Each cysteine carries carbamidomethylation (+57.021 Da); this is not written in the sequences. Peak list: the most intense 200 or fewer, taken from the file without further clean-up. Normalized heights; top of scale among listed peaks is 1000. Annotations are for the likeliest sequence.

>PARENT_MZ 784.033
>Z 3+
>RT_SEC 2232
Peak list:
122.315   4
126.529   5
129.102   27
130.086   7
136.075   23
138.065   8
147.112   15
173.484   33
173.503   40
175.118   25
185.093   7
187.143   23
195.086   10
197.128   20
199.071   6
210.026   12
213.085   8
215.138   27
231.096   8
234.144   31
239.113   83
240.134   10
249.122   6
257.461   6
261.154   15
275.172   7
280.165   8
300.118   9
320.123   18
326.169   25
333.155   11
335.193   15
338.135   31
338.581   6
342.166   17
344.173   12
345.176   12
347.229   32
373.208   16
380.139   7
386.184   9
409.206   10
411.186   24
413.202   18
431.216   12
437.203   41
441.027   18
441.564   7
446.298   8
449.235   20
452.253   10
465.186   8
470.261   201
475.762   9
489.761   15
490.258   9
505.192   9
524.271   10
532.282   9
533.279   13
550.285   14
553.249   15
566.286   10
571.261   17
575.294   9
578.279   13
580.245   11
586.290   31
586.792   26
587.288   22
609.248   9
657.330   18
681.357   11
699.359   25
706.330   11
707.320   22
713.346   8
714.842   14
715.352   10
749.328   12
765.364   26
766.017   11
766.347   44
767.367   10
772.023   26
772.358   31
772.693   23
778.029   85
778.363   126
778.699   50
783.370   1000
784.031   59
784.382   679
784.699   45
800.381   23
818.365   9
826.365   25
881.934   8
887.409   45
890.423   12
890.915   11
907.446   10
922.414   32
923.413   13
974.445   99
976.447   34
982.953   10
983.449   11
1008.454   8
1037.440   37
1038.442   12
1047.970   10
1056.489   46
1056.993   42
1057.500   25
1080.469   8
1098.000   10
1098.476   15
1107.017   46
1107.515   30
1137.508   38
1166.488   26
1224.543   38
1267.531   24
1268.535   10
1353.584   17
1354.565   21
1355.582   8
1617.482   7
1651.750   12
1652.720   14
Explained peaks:
ion	m/z
y1	147.112
y2	234.144
y3	335.193
y4	449.235
y5	578.279
y6	707.320
y8	922.414
y9	1037.440
y10	1166.488
y11	1267.531
y12	1354.565
y15	1651.750
y15^2	826.365
y16^2	890.423
y18^2	982.953
y19^2	1056.489
y20^2	1107.017
b2	239.113
b3	386.184
b5	571.261
b6	699.359
b12^2	657.330
b13^2	714.842
b18^2	1008.454
y1-18	129.102
y1-17	130.086
y7-17	818.365
y18-17^2	974.445
y19-17^2	1047.970
y20-18^2	1098.000
b5-18	553.249
b6-18	681.357
b9-18^2	489.761
b10-18^2	533.279
b13-17^2	706.330
parent-18^3	778.029
parent^3	784.031
int(FGQ)	333.155
int(LSTE)	431.216
b9-18^2 isotope	490.258
parent-18^3 isotope	778.363
parent-18^3 2nd isotope	778.699
y8 isotope	923.413
y18^2 isotope	983.449
y9 isotope	1038.442
y19^2 isotope	1056.993
y19^2 2nd isotope	1057.500
y20^2 isotope	1107.515
y11 isotope	1268.535
Candidate sequences:
1. HTFGQKPSLSTEDSQEENTSK - confident, 99%
PTMs: none | Chemical formula: C97H152N28O40 | Calculated monoisotopic mass: 2349.0721 Da | Explained intensity: 29% | Cleavages seen: 16 of 20 | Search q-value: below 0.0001 | Species: Mus musculus | Measured neutral mass: 2349.077 Da

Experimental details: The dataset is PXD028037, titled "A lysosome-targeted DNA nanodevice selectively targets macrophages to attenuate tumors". Organism of origin: Mus musculus. enzyme=trypsin. MS/MS on Orbitrap Fusion Lumos, fragmentation by HCD.